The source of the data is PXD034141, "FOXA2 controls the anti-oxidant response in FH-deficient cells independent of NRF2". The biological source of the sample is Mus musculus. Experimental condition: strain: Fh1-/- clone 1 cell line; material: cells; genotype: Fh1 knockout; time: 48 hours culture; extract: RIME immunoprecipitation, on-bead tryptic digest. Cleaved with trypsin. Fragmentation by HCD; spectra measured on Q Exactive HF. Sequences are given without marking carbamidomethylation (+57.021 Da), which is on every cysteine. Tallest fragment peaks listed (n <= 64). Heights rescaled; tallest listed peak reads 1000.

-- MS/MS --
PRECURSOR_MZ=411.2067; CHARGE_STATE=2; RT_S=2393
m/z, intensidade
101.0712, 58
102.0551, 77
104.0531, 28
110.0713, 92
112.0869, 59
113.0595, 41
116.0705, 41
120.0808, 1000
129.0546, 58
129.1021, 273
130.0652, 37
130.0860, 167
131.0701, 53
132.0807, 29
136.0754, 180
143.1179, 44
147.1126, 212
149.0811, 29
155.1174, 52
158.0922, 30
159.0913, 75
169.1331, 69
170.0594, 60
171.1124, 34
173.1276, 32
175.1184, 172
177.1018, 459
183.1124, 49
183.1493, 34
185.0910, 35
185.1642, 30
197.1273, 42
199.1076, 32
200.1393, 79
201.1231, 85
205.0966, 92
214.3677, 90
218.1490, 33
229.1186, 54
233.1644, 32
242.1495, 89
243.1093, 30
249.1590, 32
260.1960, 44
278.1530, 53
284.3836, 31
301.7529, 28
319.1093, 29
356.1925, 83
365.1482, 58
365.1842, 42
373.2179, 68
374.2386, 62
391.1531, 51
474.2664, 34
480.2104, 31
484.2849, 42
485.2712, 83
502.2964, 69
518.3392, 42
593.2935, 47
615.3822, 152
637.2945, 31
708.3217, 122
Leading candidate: IDLDSMK
Probability correct: 99%
Modifications: none
Formula: C34H60N8O13S
Error: -1.5 ppm
Matched intensity: 20%
Bonds covered: 6 of 6
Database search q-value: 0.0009
From protein: Keratin, type I cytoskeletal 18 (Krt18, P05784)
Position in protein: 301-307
Organism: Mus musculus
Order taken from the database: none
Labelled peaks: y1 147.1126 | y2 278.1530 | y3 365.1842 | y4 480.2104 | y5 593.2935 | y6 708.3217 | b2 229.1186 | y1-H2O 129.1021 | y1-NH3 130.0860 | a2 201.1231 | imm M 104.0531